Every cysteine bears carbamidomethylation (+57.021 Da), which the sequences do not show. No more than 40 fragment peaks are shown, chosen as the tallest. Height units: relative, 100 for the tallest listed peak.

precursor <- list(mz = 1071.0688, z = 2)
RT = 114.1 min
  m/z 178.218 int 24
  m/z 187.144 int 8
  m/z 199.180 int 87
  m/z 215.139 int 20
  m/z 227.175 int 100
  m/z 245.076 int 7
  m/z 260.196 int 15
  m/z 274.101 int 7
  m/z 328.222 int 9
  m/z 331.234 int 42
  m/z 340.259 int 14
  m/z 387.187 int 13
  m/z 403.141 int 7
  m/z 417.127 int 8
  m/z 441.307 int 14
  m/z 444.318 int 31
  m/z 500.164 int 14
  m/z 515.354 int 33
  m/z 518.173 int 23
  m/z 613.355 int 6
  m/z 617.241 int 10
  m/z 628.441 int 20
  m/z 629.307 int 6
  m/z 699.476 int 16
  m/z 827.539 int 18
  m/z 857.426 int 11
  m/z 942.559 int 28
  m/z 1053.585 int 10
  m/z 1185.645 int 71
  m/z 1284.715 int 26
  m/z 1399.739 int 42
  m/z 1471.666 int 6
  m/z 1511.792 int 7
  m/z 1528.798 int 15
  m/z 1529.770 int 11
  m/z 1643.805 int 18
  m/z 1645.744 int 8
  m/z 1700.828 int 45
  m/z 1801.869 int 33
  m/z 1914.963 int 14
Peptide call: IIITGDEDVDQDQALALAIK
Match probability: 0.99
Other contenders: none
Explained intensity: 85%; Cleavages seen: 16 of 19; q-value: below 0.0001; From protein: Band 4.1-like protein 1 (EPB41L1, Q9H4G0); Protein positions: 828-847; Precursor neutral mass: 2140.123 Da; Order not fixed by the main ion series: D10-Q11, I19-K20
Peaks accounted for: int IT-CO = 187.144; a2+ = 199.180; int IT = 215.139; b2+ = 227.175; int DE = 245.076; y2+ = 260.196; int TGD = 274.101; int IIT = 328.222; y3+ = 331.234; b3+ = 340.259; int ITGD = 387.187; int GDED = 417.127; b4+ = 441.307; y4+ = 444.318; y5+ = 515.354; b6+ = 613.355; y6+ = 628.441; y7+ = 699.476; y8+ = 827.539; b8+ = 857.426; y9+ = 942.559; y10-NH3+ = 1053.585; y11+ = 1185.645; y12+ = 1284.715; y13+ = 1399.739; y15+ = 1643.805; y16+ = 1700.828; y17+ = 1801.869; y18+ = 1914.963

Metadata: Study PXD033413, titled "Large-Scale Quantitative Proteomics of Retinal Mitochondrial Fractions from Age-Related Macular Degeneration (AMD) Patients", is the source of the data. The sample was obtained from Homo sapiens. Experimental condition: material: retinal pigment epithelium, organelle-enriched fraction; clinical group: early AMD (Minnesota Grading System stage 2). Proteins were digested with trypsin. Instrument of acquisition: Orbitrap Fusion Lumos.